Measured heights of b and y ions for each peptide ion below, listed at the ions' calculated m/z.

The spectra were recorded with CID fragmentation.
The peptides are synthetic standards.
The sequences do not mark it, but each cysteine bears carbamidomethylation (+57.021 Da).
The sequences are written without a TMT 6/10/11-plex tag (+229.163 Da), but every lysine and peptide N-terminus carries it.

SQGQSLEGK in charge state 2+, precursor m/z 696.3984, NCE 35
{317.202, 16} <b1>
{376.276, 22} <y1>
{381.732, 2} <y5(2+)>
{433.297, 100} <y2>
{445.261, 27} <b2>
{474.272, 3} <y7(2+)>
{502.282, 15} <b3>
{538.301, 5} <y8(2+)>
{562.340, 39} <y3>
{630.341, 39} <b4>
{675.424, 47} <y4>
{717.373, 27} <b5>
{762.456, 46} <y5>
{830.457, 31} <b6>
{890.514, 11} <y6>
{947.536, 50} <y7>
{959.500, 79} <b7>
{1016.521, 12} <b8>
{1075.594, 15} <y8>

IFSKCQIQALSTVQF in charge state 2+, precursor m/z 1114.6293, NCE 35
{343.254, 3} <b1>
{490.323, 4} <b2>
{494.261, 1} <y4>
{577.355, 2} <b3>
{581.293, 1} <y5>
{668.397, 7} <b7(2+)>
{694.377, 2} <y6>
{732.426, 12} <b8(2+)>
{767.944, 38} <b9(2+)>
{824.486, 28} <b10(2+)>
{868.003, 39} <b11(2+)>
{869.972, 3} <y13(2+)>
{893.473, 6} <y8>
{918.526, 25} <b12(2+)>
{934.613, 7} <b4>
{943.506, 6} <y14(2+)>
{968.061, 13} <b13(2+)>
{1006.557, 9} <y9>
{1032.090, 100} <b14(2+)>
{1094.643, 5} <b5>
{1222.702, 5} <b6>
{1294.646, 1} <y11>
{1335.786, 14} <b7>
{1463.844, 8} <b8>
{1534.882, 10} <b9>
{1647.966, 12} <b10>
{1734.998, 2} <b11>
{1738.936, 1} <y13>
{1836.045, 1} <b12>
{1886.004, 4} <y14>
{1935.114, 2} <b13>

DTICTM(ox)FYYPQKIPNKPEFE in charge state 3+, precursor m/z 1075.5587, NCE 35
{345.197, 7} <b1>
{446.245, 4} <b2>
{521.224, 4} <y4>
{559.329, 11} <b3>
{719.360, 7} <b4>
{780.464, 7} <y9(2+)>
{820.407, 7} <b5>
{878.482, 11} <y5>
{893.019, 63} <y11(2+)>
{967.443, 11} <b6>
{974.551, 19} <y12(2+)>
{992.525, 7} <y6>
{1012.007, 56} <b12(2+)>
{1056.083, 15} <y13(2+)>
{1089.578, 100} <y7>
{1114.511, 7} <b7>
{1129.617, 7} <y14(2+)>
{1202.662, 22} <y8>
{1253.658, 4} <y16(2+)>
{1277.574, 15} <b8>
{1333.674, 7} <y17(2+)>
{1352.726, 7} <b16(2+)>
{1440.638, 30} <b9>
{1785.031, 11} <y11>

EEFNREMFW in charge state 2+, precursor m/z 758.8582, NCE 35
{352.166, 21} <y2>
{359.213, 33} <b1>
{453.238, 39} <b5(2+)>
{488.255, 58} <b2>
{517.759, 64} <b6(2+)>
{583.279, 85} <b7(2+)>
{635.324, 30} <b3>
{656.813, 100} <b8(2+)>
{749.367, 12} <b4>
{768.350, 9} <y5>
{882.393, 15} <y6>
{905.468, 6} <b5>
{1029.461, 55} <y7>
{1034.510, 6} <b6>
{1158.504, 39} <y8>
{1165.551, 18} <b7>
{1312.619, 9} <b8>

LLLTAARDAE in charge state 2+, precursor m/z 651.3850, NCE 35
{343.254, 34} <b1>
{456.338, 36} <b2>
{484.826, 22} <b7(2+)>
{490.226, 3} <y4>
{542.340, 100} <b8(2+)>
{561.263, 9} <y5>
{569.422, 34} <b3>
{577.858, 22} <b9(2+)>
{632.300, 14} <y6>
{670.470, 20} <b4>
{733.348, 35} <y7>
{741.507, 27} <b5>
{812.544, 21} <b6>
{846.432, 49} <y8>
{959.516, 68} <y9>

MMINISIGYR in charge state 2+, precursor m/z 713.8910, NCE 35
{338.182, 3} <y2>
{361.211, 69} <b1>
{395.204, 16} <y3>
{468.269, 5} <y8(2+)>
{492.251, 56} <b2>
{508.288, 16} <y4>
{595.320, 31} <y5>
{605.335, 44} <b3>
{708.404, 11} <y6>
{719.378, 52} <b4>
{822.447, 55} <y7>
{832.462, 44} <b5>
{919.494, 70} <b6>
{935.531, 55} <y8>
{1032.578, 42} <b7>
{1066.571, 100} <y9>
{1089.600, 29} <b8>
{1252.663, 21} <b9>

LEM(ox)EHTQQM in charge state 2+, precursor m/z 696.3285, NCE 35
{278.117, 6} <y2>
{343.254, 1} <b1>
{406.175, 2} <y3>
{443.221, 4} <b5(2+)>
{460.684, 1} <y7(2+)>
{472.297, 6} <b2>
{493.744, 7} <b6(2+)>
{507.223, 5} <y4>
{525.205, 1} <y8(2+)>
{557.774, 34} <b7(2+)>
{619.332, 4} <b3>
{621.803, 100} <b8(2+)>
{644.282, 6} <y5>
{748.375, 6} <b4>
{773.325, 1} <y6>
{885.434, 19} <b5>
{920.360, 3} <y7>
{986.481, 14} <b6>
{1049.403, 1} <y8>
{1114.540, 9} <b7>

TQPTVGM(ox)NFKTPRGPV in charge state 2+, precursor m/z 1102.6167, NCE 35
{459.276, 100} <b2>
{756.445, 50} <b5>
{873.482, 50} <y14(2+)>
{967.040, 50} <b13(2+)>
{1745.957, 50} <y14>

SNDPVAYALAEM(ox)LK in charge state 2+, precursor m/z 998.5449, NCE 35
{317.202, 1} <b1>
{376.276, 7} <y1>
{431.245, 5} <b2>
{489.360, 4} <y2>
{546.272, 100} <b3>
{636.395, 4} <y3>
{643.325, 1} <b4>
{742.393, 7} <b5>
{765.438, 4} <y4>
{813.430, 10} <b6>
{836.475, 6} <y5>
{949.559, 7} <y6>
{976.494, 11} <b7>
{1020.596, 6} <y7>
{1047.531, 9} <b8>
{1160.615, 8} <b9>
{1183.659, 6} <y8>
{1231.652, 6} <b10>
{1254.697, 6} <y9>
{1360.695, 8} <b11>
{1450.818, 65} <y11>
{1507.730, 2} <b12>
{1565.845, 1} <y12>
{1620.814, 4} <b13>
{1679.888, 1} <y13>

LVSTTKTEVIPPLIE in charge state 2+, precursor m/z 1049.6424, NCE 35
{343.254, 1} <b1>
{471.281, 2} <y4>
{568.334, 75} <y5>
{595.381, 1} <b7(2+)>
{659.903, 18} <b8(2+)>
{681.418, 4} <y6>
{709.437, 26} <b9(2+)>
{731.450, 1} <b5>
{765.979, 68} <b10(2+)>
{785.469, 2} <y12(2+)>
{814.505, 11} <b11(2+)>
{828.985, 1} <y13(2+)>
{863.032, 6} <b12(2+)>
{878.519, 3} <y14(2+)>
{909.529, 2} <y8>
{919.574, 28} <b13(2+)>
{976.116, 34} <b14(2+)>
{1010.577, 4} <y9>
{1088.708, 3} <b6>
{1189.756, 2} <b7>
{1318.798, 4} <b8>
{1417.867, 16} <b9>
{1530.951, 100} <b10>
{1656.962, 1} <y13>
{1756.031, 2} <y14>

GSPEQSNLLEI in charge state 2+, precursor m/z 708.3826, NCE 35
{261.145, 19} <y2>
{287.192, 10} <b1>
{374.224, 33} <b2>
{471.276, 5} <b3>
{600.319, 29} <b4>
{601.356, 24} <y5>
{688.388, 24} <y6>
{728.378, 33} <b5>
{815.410, 24} <b6>
{816.446, 19} <y7>
{929.453, 33} <b7>
{1042.542, 86} <y9>
{1155.621, 100} <b9>

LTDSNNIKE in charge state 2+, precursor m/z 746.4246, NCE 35
{343.254, 13} <b1>
{444.302, 8} <b2>
{505.318, 21} <y2>
{559.329, 100} <b3>
{575.301, 2} <y8(2+)>
{618.402, 9} <y3>
{646.361, 7} <b4>
{672.898, 79} <b8(2+)>
{760.404, 5} <b5>
{846.488, 7} <y5>
{874.447, 13} <b6>
{933.520, 93} <y6>
{987.531, 16} <b7>
{1048.547, 13} <y7>
{1149.595, 30} <y8>